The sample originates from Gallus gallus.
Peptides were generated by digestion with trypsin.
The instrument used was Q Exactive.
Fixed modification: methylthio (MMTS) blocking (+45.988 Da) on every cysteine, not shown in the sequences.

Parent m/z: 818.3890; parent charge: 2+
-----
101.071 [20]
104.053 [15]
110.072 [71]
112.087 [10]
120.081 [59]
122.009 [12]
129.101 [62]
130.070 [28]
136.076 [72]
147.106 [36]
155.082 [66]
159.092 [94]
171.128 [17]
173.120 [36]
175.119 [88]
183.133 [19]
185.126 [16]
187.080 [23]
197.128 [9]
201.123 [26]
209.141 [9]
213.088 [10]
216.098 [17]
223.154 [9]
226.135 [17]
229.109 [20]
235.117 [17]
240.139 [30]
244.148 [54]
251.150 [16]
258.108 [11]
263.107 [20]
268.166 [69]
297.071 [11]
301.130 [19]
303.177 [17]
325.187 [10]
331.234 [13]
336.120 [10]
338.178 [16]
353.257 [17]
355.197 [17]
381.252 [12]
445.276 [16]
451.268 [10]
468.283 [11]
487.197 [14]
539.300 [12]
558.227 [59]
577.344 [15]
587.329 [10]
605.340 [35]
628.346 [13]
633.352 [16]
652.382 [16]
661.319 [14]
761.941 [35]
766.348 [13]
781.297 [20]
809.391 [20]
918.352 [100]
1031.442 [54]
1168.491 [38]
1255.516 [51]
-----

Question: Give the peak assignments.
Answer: 110.072 immonium H | 112.087 immonium R-NH3 | 155.082 b2 | 175.119 y1 | 268.166 b3 | 353.257 a4 | 381.252 b4 | 451.268 int IISH | 468.283 b5 | 577.344 a6 | 587.329 b6-H2O | 605.340 b6 | 781.297 y6 | 809.391 precursor-H2O^2 | 918.352 y7 | 1031.442 y8 | 1168.491 y9 | 1255.516 y10

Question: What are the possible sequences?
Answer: PGIISHIHVENCDR, 99%

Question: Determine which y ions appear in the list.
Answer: y1, y6, y7, y8, y9 and y10.

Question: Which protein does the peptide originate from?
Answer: Myeloid protein 1 (MIM1, P08940), residues 295 to 308; the same sequence is also encoded elsewhere (other genes: 1).

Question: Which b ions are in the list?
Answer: b2, b3, b4, b5 and b6.

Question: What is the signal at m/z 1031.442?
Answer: For m/z 1031.442, the assignment is y8: the last 8 residues (IHVENCDR), charge 1+.